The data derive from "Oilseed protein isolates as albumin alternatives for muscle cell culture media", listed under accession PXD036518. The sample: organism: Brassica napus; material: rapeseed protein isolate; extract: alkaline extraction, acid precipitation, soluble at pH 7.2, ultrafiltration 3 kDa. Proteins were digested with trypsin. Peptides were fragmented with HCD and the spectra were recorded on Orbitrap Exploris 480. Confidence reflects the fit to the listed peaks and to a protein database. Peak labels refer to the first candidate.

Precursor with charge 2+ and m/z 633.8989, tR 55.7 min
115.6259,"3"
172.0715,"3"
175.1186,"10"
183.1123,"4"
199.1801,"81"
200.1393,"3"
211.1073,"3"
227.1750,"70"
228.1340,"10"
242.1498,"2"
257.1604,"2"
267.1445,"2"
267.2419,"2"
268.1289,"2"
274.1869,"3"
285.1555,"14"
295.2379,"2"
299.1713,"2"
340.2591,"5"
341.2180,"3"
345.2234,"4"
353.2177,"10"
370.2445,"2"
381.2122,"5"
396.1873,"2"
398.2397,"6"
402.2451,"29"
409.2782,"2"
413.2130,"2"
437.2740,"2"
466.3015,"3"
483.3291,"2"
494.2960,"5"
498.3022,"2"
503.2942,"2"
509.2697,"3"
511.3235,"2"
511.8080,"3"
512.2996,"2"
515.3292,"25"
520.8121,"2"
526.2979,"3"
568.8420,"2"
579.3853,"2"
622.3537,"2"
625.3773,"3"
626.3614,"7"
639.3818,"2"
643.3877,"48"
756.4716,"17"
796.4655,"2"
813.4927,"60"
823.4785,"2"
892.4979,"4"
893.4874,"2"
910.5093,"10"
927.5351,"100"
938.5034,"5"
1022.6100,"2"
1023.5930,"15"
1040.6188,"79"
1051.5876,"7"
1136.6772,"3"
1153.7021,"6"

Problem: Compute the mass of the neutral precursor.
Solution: By the relation M = (m/z − 1.00728) × 2, M is 1265.783 Da.

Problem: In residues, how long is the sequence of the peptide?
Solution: Residues: 12.

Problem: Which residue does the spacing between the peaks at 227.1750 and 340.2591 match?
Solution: The distance between the peaks is 113.0841, which fits the residue mass of leucine or isoleucine (L/I), 113.0841.

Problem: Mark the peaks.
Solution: y1 (175.1186), y2 (274.1869), y3 (345.2234), y4 (402.2451), y5 (515.3292), y6 (643.3877), y7 (756.4716), y8 (813.4927), y9 (927.5351), y10 (1040.6188), y10^2 (520.8121), y11 (1153.7021), b2 (227.1750), b3 (340.2591), b5 (511.3235), y2-17 (257.1604), y5-17 (498.3022), y6-17 (626.3614), y8-17 (796.4655), y9-17 (910.5093), y10-17 (1023.5930), y10-17^2 (512.2996), y11-17 (1136.6772), y11-17^2 (568.8420), b4-17 (437.2740), b5-17 (494.2960), a2 (199.1801), a5 (483.3291), internal-NG (172.0715), internal-LN-28 (200.1393), internal-LN (228.1340), internal-LQ (242.1498), internal-LNG (285.1555), internal-GLQ (299.1713), internal-LLN (341.2180), internal-LLNG (398.2397), internal-NGLQ (413.2130)

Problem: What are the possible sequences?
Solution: LLLNGLQIGAVR 0.99

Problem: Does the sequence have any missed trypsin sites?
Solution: No site was missed.

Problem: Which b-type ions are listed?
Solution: b2, b3 and b5.

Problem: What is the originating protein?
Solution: (rape) hypothetical protein (BnaA02g13680D, A0A078FEA2, Brassica napus), residues 25 to 36 (not unique: other genes encoding it, 1).